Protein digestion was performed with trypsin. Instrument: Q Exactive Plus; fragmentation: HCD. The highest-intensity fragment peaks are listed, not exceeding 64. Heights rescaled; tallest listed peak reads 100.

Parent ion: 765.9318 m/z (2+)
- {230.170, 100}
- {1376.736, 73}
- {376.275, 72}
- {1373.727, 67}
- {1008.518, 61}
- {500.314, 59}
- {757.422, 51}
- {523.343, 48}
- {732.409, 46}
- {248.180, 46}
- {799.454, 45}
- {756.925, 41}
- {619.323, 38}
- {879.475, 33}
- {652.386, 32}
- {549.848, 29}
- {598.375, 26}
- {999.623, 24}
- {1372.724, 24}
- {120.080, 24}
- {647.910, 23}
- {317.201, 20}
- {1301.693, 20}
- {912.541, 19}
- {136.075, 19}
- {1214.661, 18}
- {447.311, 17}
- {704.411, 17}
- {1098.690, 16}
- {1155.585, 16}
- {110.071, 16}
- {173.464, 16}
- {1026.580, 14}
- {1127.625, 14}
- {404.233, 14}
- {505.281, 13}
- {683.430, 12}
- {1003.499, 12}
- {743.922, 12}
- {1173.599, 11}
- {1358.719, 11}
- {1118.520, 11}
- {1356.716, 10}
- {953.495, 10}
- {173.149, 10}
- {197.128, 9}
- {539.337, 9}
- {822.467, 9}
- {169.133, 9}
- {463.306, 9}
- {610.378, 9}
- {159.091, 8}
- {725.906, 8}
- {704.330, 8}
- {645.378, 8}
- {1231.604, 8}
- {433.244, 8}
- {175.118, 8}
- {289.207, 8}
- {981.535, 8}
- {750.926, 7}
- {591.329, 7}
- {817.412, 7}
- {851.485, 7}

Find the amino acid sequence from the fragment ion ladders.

Converting the precursor at m/z 765.9318 (2+) to neutral mass gives 1529.849 Da.

y series (read from the C-terminus; start 19.018, water plus a proton):
y1 376.275: +357.257 = K(+229.16)
y2 523.343: +147.068 = F
y3 652.386: +129.043 = E
y4 799.454: +147.068 = F
y5 912.541: +113.087 = L/I
y6 1026.580: +114.039 = N
y7 1127.625: +101.045 = T
y8 1214.661: +87.036 = S
From the final y ion to the full peptide (MH+): 316.20 = S with the terminal +229.16

b series, N-terminal end first, starting from the mass of a proton (1.007):
b1 317.201: +316.194 = S with the terminal +229.16
b2 404.233: +87.032 = S
b3 505.281: +101.048 = T
b4 619.323: +114.042 = N
b5 732.409: +113.086 = L/I
b6 879.475: +147.066 = F
b7 1008.518: +129.043 = E
b8 1155.585: +147.067 = F
Gap between the last b ion and the whole peptide (MH+, less water): 357.26 = K(+229.16)

The matched peptide reads [TMT6plex]-SSTNLFEFK[TMT6plex] and has a calculated mass of 1529.850 Da. Telling L from I takes more than these masses.

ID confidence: near certain
Ions assigned: y1 +K[TMT6plex] (376.275), y2 +F (523.343), y3 +E (652.386), y4 +F (799.454), y5 +L (912.541), y6 +N (1026.580), y7 +T (1127.625), y8 +S (1214.661), b1 +[TMT6plex]-S (317.201), b2 +S (404.233), b3 +T (505.281), b4 +N (619.323), b5 +L (732.409), b6 +F (879.475), b7 +E (1008.518), b8 +F (1155.585), a1 (289.207), a4 (591.329), a5 (704.411), a6 (851.485), prec-H2O 2+ (756.925), prec-NH3 2+ (757.422), imm. F (120.080), whole tag (230.170)